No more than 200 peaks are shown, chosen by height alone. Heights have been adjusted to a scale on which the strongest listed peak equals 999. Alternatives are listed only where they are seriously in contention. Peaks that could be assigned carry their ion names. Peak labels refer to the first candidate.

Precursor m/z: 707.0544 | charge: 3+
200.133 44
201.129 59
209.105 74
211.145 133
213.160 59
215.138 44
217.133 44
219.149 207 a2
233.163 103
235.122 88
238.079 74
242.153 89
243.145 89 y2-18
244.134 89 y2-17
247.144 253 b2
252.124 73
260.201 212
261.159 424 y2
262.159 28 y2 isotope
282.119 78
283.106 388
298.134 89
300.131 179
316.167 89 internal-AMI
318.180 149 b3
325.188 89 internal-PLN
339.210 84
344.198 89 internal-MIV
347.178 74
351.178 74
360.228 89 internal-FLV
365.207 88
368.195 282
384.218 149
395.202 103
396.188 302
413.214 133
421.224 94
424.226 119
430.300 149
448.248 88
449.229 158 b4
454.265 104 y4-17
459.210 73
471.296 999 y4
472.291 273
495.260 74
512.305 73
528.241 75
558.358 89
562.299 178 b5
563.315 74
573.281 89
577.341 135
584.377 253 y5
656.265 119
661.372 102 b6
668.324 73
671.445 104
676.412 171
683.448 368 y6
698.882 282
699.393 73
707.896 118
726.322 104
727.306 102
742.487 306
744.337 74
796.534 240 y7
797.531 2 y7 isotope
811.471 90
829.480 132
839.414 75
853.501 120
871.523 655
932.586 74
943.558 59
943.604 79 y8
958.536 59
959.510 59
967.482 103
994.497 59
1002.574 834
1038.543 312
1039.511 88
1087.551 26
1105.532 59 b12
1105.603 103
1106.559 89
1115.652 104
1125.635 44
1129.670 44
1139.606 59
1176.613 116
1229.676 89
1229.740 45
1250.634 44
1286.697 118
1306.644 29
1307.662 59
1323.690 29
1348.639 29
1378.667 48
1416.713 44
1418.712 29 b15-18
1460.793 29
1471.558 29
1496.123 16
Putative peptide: FVAMIVDASGGGAFLVLPLNK
Confidence in the match: 99%
Mods: none | Precursor error: -6.3 ppm | Explained intensity: 29% | Bonds covered: 12 of 20 | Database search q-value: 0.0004 | Precursor neutral mass: 2118.141 Da

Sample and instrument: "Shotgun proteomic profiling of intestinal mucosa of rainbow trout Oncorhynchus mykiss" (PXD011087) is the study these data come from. Sample source (organism): Oncorhynchus mykiss. Posterior intestinal mucosa scraped, pooled from 3 fish, lysed in urea/thiourea/CHAPS buffer, FASP digestion with trypsin/Lys-C, iRT peptides spiked; microflow C18 LC on TripleTOF 5600+, information-dependent acquisition (Top-40) for library, SWATH for quantification. Sample details: material: posterior intestinal mucosa; treatment: Yersinia ruckeri biotype 2 (A7959-11) bath exposure; time: 3 days post exposure; extract: FASP tryptic digest. Peptides were generated by digestion with trypsin. Data were collected on TripleTOF 5600.